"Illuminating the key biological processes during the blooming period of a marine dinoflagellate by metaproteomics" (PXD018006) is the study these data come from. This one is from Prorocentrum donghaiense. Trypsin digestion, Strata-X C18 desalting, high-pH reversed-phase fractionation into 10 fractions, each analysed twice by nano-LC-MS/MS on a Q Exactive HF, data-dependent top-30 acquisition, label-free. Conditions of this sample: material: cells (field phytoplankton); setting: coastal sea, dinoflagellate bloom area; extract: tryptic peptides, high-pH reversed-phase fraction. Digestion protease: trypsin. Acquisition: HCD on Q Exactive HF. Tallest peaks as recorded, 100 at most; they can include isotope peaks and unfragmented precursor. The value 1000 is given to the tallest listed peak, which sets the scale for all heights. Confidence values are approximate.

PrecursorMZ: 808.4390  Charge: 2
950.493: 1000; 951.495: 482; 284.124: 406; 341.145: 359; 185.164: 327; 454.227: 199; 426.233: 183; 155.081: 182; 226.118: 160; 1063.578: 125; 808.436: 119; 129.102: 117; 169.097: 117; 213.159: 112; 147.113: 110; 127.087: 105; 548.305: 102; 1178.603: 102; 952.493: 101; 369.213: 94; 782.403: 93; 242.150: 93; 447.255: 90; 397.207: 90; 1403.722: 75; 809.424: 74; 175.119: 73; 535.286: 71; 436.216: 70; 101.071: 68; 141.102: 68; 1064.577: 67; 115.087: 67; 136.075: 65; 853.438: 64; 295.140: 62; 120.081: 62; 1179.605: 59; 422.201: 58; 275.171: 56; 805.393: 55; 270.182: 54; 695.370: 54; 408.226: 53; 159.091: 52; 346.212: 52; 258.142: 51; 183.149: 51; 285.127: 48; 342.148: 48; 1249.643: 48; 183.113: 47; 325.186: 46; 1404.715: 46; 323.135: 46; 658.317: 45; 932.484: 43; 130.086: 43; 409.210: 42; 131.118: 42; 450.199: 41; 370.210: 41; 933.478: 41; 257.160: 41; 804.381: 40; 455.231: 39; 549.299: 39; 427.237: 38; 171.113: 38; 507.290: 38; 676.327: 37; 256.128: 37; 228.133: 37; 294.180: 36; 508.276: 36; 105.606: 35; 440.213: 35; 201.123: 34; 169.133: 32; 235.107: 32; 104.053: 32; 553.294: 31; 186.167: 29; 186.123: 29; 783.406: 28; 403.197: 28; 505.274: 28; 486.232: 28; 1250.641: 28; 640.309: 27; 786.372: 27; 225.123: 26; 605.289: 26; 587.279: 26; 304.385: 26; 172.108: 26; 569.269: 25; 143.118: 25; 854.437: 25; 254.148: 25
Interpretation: LVGPADLPASFTTAQK (confidence 99%)
PTMs: none
Calculated mass: 1614.8617 Da
Precursor mass error: +1.1 ppm
Matched intensity: 65%
Backbone bonds with an ion: 14 of 15
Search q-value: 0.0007
Protein: Uncharacterized protein (PCOR1329_LOCUS34931, A0ABN9T2K6)
Neutral mass: 1614.863 Da
Order not fixed by the main ion series: L1-V2
Fragment ions: y(1) at 147.11, y(2) at 275.17, y(3) at 346.21, y(4) at 447.26, y(5) at 548.31, y(6) at 695.37, y(7) at 782.40, y(8) at 853.44, y(9) at 950.49, y(10) at 1063.58, y(11) at 1178.60, y(12) at 1249.64, y(14) at 1403.72, b(2) at 213.16, b(3) at 270.18, b(6) at 553.29, y(1)-H2O at 129.10, y(1)-NH3 at 130.09, y(2)-H2O at 257.16, y(2)-NH3 at 258.14, y(9)-H2O at 932.48, b(6)-H2O at 535.29, a(2) at 185.16, precursor^2 at 808.44, internal GPA at 226.12, internal VGP at 254.15, internal PAS at 256.13, internal PAD at 284.12, internal VGPA at 325.19, internal GPAD at 341.15, internal LPAS at 369.21, internal PADL at 397.21, internal PASF at 403.20, internal PASFTT at 605.29, imm Q at 101.07, imm F at 120.08, a(2) iso1 at 186.17, internal PAD iso1 at 285.13, internal GPAD iso1 at 342.15, y(7) iso1 at 783.41, y(8) iso1 at 854.44, y(9) iso1 at 951.50, y(9) iso2 at 952.49, y(10) iso1 at 1064.58, y(11) iso1 at 1179.61, y(12) iso1 at 1250.64, y(14) iso1 at 1404.72